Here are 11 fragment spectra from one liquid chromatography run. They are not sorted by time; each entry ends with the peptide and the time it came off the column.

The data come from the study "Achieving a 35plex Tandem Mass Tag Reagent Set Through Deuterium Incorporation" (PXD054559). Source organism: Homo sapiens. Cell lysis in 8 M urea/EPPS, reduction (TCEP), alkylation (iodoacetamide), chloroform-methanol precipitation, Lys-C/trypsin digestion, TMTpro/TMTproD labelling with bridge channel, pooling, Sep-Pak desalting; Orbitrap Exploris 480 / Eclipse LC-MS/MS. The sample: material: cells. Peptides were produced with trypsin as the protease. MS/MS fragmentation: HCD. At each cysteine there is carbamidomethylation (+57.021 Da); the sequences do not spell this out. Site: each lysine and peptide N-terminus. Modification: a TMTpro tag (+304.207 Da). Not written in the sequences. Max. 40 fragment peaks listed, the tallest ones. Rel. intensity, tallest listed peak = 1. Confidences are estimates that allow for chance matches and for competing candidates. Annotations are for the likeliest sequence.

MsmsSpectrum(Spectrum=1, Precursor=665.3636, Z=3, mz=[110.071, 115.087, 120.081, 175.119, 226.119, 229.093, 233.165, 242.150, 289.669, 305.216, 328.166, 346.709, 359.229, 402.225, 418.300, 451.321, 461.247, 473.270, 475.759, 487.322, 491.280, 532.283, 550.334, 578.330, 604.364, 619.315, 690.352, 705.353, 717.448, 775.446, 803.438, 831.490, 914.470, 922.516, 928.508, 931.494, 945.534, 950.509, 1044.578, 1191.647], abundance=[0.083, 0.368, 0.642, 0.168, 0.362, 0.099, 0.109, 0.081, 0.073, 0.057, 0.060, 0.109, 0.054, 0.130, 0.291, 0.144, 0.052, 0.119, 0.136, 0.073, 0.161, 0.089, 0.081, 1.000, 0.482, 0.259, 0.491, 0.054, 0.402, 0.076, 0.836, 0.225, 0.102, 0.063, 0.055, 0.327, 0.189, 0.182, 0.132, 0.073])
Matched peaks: y1 175.12; y4 461.25; y5 532.28; y6 619.32; y7 690.35; y8^2+ 402.23; y9 931.49; y10 1044.58; b1 418.30; b2 578.33; b4 803.44; b5 950.51; b7 1191.65; y9-NH3 914.47; a2 550.33; a4 775.45; a5 922.52; int(PQ) 226.12; int(LQ) 242.15; imm F 120.08; tag ion 305.22
Match: LCPQFLQLASANTAR
Probability: 0.99
Recorded at 75.4 min

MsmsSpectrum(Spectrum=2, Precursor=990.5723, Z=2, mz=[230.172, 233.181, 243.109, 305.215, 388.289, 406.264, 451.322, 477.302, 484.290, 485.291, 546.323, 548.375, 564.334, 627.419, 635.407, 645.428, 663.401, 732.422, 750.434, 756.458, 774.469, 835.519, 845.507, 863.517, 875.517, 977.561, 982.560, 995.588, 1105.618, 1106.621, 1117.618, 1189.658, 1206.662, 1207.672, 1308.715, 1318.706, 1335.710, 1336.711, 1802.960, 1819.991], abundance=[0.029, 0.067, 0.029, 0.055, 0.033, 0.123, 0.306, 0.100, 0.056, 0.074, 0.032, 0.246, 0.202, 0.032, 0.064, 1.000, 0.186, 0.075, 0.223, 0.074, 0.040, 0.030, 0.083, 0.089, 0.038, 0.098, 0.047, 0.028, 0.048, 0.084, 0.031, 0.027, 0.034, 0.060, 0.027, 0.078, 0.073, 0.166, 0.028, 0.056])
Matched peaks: y1 451.32; y2 548.38; y3 645.43; y4 774.47; y5 875.52; y7 1117.62; b1 406.26; b2 477.30; b3 564.33; b4 663.40; b5 750.43; b6 863.52; b7 977.56; b8 1105.62; b9 1206.66; b10 1335.71; y3-H2O 627.42; y4-H2O 756.46; b3-H2O 546.32; b5-H2O 732.42; b6-H2O 845.51; a4 635.41; a6 835.52; int(NQ) 243.11; tag ion 305.22
Match: TASVSINQTEPPK
Probability: 0.99
Recorded at 34.1 min

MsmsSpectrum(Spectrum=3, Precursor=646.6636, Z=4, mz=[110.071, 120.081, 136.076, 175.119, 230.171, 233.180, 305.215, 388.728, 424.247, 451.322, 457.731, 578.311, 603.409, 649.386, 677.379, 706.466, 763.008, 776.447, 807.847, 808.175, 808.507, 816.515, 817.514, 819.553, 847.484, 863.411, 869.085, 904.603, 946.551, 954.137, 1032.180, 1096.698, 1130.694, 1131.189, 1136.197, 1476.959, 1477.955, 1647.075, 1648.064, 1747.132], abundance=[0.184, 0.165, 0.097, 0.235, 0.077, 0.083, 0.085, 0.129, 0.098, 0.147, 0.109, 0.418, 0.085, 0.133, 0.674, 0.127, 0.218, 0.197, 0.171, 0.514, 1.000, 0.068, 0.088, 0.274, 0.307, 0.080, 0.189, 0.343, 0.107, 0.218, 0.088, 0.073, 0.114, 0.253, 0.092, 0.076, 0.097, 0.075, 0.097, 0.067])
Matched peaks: y1 175.12; y7^2+ 706.47; y8^2+ 763.01; y9^2+ 819.55; y10^2+ 869.09; y11^2+ 904.60; y11^3+ 603.41; y12^2+ 954.14; y14^2+ 1032.18; y15^2+ 1096.70; b3 578.31; b4 677.38; b5 776.45; b6 847.48; b7 946.55; a4 649.39; tag ion 305.22
Match: SEGVVAVLLTKKSLAR
Probability: 0.99
Recorded at 78.1 min

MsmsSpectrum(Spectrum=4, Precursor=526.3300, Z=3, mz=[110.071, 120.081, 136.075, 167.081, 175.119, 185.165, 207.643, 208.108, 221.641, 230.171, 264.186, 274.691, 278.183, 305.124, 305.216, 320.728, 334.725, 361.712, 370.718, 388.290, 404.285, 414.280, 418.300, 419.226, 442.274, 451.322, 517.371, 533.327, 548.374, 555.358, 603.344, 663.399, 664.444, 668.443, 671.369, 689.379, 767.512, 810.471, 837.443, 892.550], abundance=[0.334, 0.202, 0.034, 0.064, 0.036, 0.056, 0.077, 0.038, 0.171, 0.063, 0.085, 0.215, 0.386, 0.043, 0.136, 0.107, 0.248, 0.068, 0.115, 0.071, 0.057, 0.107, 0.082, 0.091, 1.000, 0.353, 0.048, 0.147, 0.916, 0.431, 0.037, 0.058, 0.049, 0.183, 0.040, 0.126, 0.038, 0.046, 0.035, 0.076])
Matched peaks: y1 451.32; y2 548.37; y2^2+ 274.69; y3 663.40; y4 810.47; b1 442.27; b1^2+ 221.64; b2 555.36; b2^2+ 278.18; b3 668.44; b3^2+ 334.73; b4 767.51; a1 414.28; imm H 110.07; imm F 120.08; tag ion 305.22
Match: HILVFDPK
Probability: 0.99
Recorded at 55.6 min

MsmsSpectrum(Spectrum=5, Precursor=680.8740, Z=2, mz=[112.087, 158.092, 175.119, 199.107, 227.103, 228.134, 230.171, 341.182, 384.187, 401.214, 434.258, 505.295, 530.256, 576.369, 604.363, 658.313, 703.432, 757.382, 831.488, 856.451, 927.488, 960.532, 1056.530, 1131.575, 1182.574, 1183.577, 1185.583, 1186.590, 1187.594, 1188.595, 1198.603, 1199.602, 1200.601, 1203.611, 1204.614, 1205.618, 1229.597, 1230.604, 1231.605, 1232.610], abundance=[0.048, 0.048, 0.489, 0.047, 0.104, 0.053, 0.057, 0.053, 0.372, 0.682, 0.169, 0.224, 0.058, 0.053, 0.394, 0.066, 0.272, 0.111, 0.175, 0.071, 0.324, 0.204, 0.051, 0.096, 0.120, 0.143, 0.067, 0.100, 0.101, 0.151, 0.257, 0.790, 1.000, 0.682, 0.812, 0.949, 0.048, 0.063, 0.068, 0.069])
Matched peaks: y1 175.12; y3 401.21; y4 530.26; y5 658.31; y6 757.38; y7 856.45; y8 927.49; b1 434.26; b2 505.30; b3 604.36; b4 703.43; b5 831.49; b6 960.53; y1-NH3 158.09; y3-NH3 384.19; a3 576.37; imm R-NH3 112.09
Match: EAVVQEPER
Probability: 0.99
Recorded at 16.2 min

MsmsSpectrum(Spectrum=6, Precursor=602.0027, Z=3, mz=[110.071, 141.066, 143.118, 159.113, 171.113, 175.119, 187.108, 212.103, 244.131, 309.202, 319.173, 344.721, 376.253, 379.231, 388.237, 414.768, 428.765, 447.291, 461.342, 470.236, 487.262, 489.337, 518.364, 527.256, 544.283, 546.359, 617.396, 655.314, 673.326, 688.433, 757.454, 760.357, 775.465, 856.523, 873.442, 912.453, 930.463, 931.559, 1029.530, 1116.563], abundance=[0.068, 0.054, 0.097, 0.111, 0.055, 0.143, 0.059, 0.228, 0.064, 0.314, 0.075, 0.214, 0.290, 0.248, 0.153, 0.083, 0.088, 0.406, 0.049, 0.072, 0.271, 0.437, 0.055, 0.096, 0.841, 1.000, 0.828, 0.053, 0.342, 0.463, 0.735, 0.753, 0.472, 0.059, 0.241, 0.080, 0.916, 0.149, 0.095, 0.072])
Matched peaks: y1 175.12; y3 319.17; y5 487.26; y6 544.28; y7 673.33; y8 760.36; y9 873.44; y10 930.46; y11 1029.53; y12 1116.56; b1 376.25; b2 447.29; b3 546.36; b4 617.40; b5 688.43; b6 775.47; b8 931.56; y5-NH3 470.24; y6-NH3 527.26; y7-H2O 655.31; y10-H2O 912.45; b6-H2O 757.45; b7-H2O 856.52; a3 518.36; int(AV-CO) 143.12; int(SV-CO) 159.11; int(AV) 171.11; int(SV) 187.11; int(SVG) 244.13
Match: AAVAASVGLSEGPAGSR
Probability: 0.99
Recorded at 40.3 min

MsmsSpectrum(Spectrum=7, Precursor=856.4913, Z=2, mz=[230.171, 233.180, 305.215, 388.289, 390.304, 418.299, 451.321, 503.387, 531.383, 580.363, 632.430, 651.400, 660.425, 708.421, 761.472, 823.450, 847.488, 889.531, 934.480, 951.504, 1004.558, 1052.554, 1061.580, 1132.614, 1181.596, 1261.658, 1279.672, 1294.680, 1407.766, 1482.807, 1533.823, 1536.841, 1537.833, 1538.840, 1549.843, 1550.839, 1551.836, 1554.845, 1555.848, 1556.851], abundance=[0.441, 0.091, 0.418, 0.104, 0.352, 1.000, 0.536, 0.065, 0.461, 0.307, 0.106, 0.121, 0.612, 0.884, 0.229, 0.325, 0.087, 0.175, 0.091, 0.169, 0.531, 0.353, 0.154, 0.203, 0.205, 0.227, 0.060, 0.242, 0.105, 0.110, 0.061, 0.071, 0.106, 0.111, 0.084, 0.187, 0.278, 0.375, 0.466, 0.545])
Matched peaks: y1 451.32; y2 580.36; y3 651.40; y4 708.42; y5 823.45; y6 951.50; y7 1052.55; y8 1181.60; y9 1294.68; b1 418.30; b2 531.38; b3 660.43; b4 761.47; b5 889.53; b6 1004.56; b7 1061.58; b8 1132.61; b9 1261.66; y6-NH3 934.48; a1 390.30; a2 503.39; a3 632.43; p-H2O^2+ 847.49; tag ion 305.22
Match: LLETQDGAEK
Probability: 0.99
Recorded at 39.7 min

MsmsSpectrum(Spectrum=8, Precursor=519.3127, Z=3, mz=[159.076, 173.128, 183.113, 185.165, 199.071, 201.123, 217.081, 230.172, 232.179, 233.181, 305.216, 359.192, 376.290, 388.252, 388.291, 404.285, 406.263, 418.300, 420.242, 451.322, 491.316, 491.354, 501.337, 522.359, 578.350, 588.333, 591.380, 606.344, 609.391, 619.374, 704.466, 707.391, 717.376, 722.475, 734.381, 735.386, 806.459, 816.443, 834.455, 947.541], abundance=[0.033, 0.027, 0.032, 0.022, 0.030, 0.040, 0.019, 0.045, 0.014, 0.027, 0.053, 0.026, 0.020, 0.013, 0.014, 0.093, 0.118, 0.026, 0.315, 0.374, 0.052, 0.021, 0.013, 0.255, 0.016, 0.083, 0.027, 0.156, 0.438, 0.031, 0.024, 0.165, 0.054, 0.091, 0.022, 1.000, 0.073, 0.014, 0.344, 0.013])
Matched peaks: y1 451.32; y2 522.36; y3 609.39; y4 722.48; b1 404.29; b3 606.34; b4 735.39; b5 834.46; b6 947.54; y3-H2O 591.38; y4-H2O 704.47; b3-H2O 588.33; b4-H2O 717.38; b5-H2O 816.44; a1 376.29; a2 491.32; a3 578.35; a4 707.39; a5 806.46; int(SA) 159.08; int(LS-CO) 173.13; int(LS-H2O) 183.11; int(SE-H2O) 199.07; int(LS) 201.12; int(SE) 217.08; tag ion 305.22
Match: VDSEVLSAK
Probability: 0.99
Recorded at 43.5 min

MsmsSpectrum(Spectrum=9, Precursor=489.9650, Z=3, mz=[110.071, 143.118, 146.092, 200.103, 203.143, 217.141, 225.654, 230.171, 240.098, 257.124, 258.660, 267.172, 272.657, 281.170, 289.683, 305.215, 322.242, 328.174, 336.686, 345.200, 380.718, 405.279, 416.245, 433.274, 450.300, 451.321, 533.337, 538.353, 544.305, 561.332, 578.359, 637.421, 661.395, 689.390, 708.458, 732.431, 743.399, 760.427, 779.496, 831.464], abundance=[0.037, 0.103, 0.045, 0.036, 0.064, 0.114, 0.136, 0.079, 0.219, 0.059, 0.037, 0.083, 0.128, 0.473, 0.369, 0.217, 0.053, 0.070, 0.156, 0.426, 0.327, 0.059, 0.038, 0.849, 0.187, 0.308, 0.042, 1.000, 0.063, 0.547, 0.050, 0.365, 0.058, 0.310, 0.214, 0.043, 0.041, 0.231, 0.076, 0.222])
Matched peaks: y1 451.32; y2 538.35; y3 637.42; y4 708.46; y5 779.50; b1 433.27; b2 561.33; b3 689.39; b4 760.43; b5 831.46; b2-NH3 544.31; b4-NH3 743.40; a1 405.28; a2 533.34; a3 661.40; a4 732.43; int(QA) 200.10; int(QQ) 257.12; tag ion 305.22
Match: QQQAAVSK
Probability: 0.99
Recorded at 14.6 min

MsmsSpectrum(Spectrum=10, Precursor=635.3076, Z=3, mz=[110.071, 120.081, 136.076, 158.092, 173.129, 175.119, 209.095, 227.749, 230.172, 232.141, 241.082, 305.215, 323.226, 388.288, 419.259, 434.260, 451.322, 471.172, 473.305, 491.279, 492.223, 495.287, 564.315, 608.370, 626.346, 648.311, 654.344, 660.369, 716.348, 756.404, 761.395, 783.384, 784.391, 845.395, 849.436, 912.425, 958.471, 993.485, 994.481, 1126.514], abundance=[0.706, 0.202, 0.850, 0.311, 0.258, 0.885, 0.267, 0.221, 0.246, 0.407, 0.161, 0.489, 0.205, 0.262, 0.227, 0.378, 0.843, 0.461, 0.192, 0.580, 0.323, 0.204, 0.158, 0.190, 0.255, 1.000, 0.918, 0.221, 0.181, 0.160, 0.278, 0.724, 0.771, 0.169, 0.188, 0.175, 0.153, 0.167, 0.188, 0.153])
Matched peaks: y1 175.12; y2 232.14; y4 492.22; y6 648.31; y7 761.40; b1 434.26; b2 491.28; b3 654.34; b4 783.38; b5 912.43; y1-NH3 158.09; a3 626.35; imm Y 136.08; tag ion 305.22
Match: EGYEEGSSLGVMEGR
Probability: 0.99
Recorded at 35.9 min

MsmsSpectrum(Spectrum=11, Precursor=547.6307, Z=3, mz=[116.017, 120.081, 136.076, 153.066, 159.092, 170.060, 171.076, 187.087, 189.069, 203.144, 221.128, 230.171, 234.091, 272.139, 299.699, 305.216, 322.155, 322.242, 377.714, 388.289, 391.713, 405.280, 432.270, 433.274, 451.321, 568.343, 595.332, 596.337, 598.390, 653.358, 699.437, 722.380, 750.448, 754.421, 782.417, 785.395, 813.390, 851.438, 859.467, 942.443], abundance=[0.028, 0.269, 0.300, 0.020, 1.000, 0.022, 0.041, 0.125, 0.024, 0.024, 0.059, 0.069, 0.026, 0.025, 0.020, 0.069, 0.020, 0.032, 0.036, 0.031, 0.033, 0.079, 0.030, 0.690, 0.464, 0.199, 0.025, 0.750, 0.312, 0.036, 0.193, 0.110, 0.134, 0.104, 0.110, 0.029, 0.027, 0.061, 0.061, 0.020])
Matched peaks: y1 451.32; y2 598.39; y2^2+ 299.70; y3 699.44; y4 859.47; b1 433.27; b2 596.34; b3 782.42; b4 942.44; a1 405.28; a2 568.34; a3 754.42; imm F 120.08; imm Y 136.08; imm W 159.09; tag ion 305.22
Match: QYWCTFK
Probability: 0.99
Recorded at 54.8 min